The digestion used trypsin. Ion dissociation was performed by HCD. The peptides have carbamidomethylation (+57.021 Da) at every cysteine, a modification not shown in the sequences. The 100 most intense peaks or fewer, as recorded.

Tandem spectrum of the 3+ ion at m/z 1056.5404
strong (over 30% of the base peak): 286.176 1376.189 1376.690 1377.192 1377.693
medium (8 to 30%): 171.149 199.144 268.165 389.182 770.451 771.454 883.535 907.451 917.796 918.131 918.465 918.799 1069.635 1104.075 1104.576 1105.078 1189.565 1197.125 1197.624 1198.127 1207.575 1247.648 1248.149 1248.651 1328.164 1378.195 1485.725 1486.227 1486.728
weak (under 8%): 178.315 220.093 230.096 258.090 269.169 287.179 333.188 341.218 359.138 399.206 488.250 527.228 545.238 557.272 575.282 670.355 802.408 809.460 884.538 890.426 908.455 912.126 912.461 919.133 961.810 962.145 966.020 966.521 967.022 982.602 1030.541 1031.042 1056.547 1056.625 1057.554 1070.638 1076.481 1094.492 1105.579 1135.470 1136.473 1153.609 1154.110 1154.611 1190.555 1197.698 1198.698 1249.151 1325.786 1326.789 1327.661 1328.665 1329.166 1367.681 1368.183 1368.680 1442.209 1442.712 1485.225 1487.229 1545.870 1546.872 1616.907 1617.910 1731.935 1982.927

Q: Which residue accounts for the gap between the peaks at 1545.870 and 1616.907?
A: The two peaks differ by 71.037; this matches alanine (A), residue mass 71.037.

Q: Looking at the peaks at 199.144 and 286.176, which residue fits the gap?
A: With a residue mass of 87.032, serine (S) matches the gap of 87.032.

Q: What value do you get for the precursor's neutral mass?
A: M = (m/z − 1.00728) × 3 = 3166.599 Da.

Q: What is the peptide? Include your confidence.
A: VVSMPCTSVFEAQDAGYKQSVLPLQVSAR
Confidence: 90%

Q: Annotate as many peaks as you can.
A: 1376.690 y(25)^2 isotope; 1377.192 y(25)^2 2nd isotope; 1376.189 y(25)^2; 1377.693 y(25)^2 3rd isotope; 286.176 b(3); 770.451 y(7); 268.165 b(3)-H2O; 1104.576 y(20)^2 isotope; 1485.725 y(27)^2 isotope; 1248.149 y(23)^2 isotope; 1486.227 y(27)^2 2nd isotope; 199.144 b(2); 1104.075 y(20)^2; 883.535 y(8); 171.149 a(2); 1248.651 y(23)^2 2nd isotope; 1247.648 y(23)^2; 771.454 y(7) isotope; 1105.078 y(20)^2 2nd isotope; 1197.624 y(22)^2 isotope; 1198.127 y(22)^2 2nd isotope; 1069.635 y(10); 1486.728 y(27)^2 3rd isotope; 1328.164 y(24)^2 isotope; 1197.125 y(22)^2; 1328.665 y(24)^2 2nd isotope; 1154.110 y(21)^2 isotope; 1485.225 y(27)^2; 258.090 int(PC); 1327.661 y(24)^2; 1616.907 y(15); 1031.042 y(19)^2 isotope; 1197.698 y(11); 1368.183 y(25)-NH3^2 isotope; 884.538 y(8) isotope; 1617.910 y(15) isotope; 1325.786 y(12); 966.020 y(18)^2; 1030.541 y(19)^2; 1249.151 y(23)^2 3rd isotope; 1154.611 y(21)^2 2nd isotope; 359.138 int(PCT); 1368.680 y(25)-NH3^2 2nd isotope; 1367.681 y(25)-NH3^2; 399.206 b(4)-H2O; 966.521 y(18)^2 isotope; 1198.698 y(11) isotope; 341.218 int(LQV); 1153.609 y(21)^2; 1070.638 y(10) isotope; 1105.579 y(20)^2 3rd isotope; 1329.166 y(24)^2 3rd isotope; 1545.870 y(14); 982.602 y(9); 287.179 b(3) isotope; 333.188 y(3); 1731.935 y(16); 1546.872 y(14) isotope; 1326.789 y(12) isotope; 967.022 y(18)^2 2nd isotope; 545.238 int(PCTSV); 230.096 int(PC-CO); 269.169 b(3)-H2O isotope

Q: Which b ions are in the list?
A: b2 and b3.